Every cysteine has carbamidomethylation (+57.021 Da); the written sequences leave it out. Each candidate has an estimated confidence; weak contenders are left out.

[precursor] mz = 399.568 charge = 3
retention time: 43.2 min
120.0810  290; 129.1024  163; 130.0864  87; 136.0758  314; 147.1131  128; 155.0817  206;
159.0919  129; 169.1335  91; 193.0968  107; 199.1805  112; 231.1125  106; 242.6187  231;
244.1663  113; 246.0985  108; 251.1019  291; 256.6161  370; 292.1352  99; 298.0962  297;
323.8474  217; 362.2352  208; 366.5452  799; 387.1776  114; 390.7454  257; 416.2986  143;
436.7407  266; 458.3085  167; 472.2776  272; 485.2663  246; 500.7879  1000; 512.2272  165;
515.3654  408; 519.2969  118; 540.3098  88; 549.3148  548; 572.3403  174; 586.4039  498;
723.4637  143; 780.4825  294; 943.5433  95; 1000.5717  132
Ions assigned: y1 (147.1131), y3 (416.2986), y4 (515.3654), y5 (586.4039), y6 (723.4637), y6^2 (362.2352), y7 (780.4825), y7^2 (390.7454), y8 (943.5433), y8^2 (472.2776), y9 (1000.5717), y9^2 (500.7879), y10^2 (549.3148), y10^3 (366.5452), y1-H2O (129.1024), y1-NH3 (130.0864), a2 (169.1335), int PG (155.0817), int PGYGH (512.2272), Y immonium (136.0758)
Leading candidate: VPGYGHAVLRK 99%
Modifications: none | Calculated monoisotopic mass: 1195.6826 Da | Share of listed intensity explained: 62% | Bonds covered: 9 of 10 | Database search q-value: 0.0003 | Source protein: Citrate synthase (LOC113496076, A0A7E5VS57) | Position in protein: 344-354 | Specificity: one end was not made by the enzyme

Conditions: Digestion of the proteins employed trypsin. Spectra were acquired by HCD fragmentation; the instrument was Orbitrap Exploris 480.